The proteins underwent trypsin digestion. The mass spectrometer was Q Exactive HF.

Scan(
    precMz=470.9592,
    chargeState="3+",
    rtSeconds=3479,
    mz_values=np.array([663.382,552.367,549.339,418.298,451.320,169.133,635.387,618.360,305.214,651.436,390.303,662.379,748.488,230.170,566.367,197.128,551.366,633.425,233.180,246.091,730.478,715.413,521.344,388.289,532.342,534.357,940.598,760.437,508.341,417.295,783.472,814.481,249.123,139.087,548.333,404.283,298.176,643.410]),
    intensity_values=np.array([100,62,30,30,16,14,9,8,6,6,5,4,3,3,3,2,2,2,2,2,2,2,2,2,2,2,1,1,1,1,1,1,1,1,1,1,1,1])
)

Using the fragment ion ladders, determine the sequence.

Precursor (3+) at m/z 470.9592: neutral mass 1409.856 Da.

Series: y; read from: C-terminus; start: water plus a proton (19.018):
y1 451.320: +432.302 = K(+304.21)
y2 552.367: +101.047 = T
y3 651.436: +99.069 = V
y4 748.488: +97.052 = P
Intact peptide (MH+) less the final y ion: 662.38 = a gap of unknown composition

In the b series, reading runs from the N-terminus and begins at a proton (1.007):
b1 418.298: +417.291 = L/I with the terminal +304.21
b2 549.339: +131.041 = M
b3 663.382: +114.043 = N
b4 760.437: +97.055 = P
Subtract the last b ion from the whole peptide (MH+, less water): 632.42 = a gap of unknown composition

The peptide in the match is (tmtpro)-LMNPVTK(tmtpro), at 1409.856 Da by calculation. The steps do not tell L from I, so the letters chosen there are not shown by the ladders.

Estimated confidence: firm
What each peak is: 663.382 -> b3, 552.367 -> y2, 549.339 -> b2, 418.298 -> b1, 451.320 -> y1, 169.133 -> int(PV-CO), 635.387 -> a3, 305.214 -> intact tag, 651.436 -> y3, 390.303 -> a1, 748.488 -> y4, 197.128 -> int(PV), 633.425 -> y3-H2O, 246.091 -> int(MN), 730.478 -> y4-H2O, 521.344 -> a2, 534.357 -> y2-H2O, 760.437 -> b4, 298.176 -> int(PVT)